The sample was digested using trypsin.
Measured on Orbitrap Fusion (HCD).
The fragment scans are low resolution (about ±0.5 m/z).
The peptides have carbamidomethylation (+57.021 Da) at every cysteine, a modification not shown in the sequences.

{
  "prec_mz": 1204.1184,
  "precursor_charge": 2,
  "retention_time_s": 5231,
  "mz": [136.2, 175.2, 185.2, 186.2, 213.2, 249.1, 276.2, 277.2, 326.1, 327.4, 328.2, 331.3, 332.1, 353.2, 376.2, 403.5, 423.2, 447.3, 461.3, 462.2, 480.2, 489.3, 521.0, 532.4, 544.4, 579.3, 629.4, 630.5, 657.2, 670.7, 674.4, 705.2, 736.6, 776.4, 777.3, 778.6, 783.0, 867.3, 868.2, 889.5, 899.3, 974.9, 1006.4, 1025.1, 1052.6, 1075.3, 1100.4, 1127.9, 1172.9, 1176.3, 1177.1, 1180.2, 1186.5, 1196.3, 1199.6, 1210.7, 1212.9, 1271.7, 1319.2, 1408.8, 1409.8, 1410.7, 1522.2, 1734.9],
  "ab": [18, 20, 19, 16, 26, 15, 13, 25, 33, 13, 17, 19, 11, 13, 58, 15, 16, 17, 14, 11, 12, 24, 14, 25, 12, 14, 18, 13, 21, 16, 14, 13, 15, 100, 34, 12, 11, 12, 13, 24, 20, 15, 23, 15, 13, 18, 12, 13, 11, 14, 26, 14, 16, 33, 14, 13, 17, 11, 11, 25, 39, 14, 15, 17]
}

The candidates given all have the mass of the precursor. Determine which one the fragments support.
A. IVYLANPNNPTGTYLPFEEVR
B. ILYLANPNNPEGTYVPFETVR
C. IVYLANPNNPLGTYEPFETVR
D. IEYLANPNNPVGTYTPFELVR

Candidate A: IVYLANPNNPTGTYLPFEEVR.

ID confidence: 0.99
Peak annotations:
- y1, 175.2
- y6, 776.4
- y7, 889.5
- y8, 1052.6
- y10, 1210.7
- y12, 1408.8
- y12^2+, 705.2
- b2, 213.2
- b3, 376.2
- b4, 489.3
- b6, 674.4
- a2, 185.2
- a4, 461.3
- y4 or a5, 532.4
- immonium Y, 136.2
- y6 13C, 777.3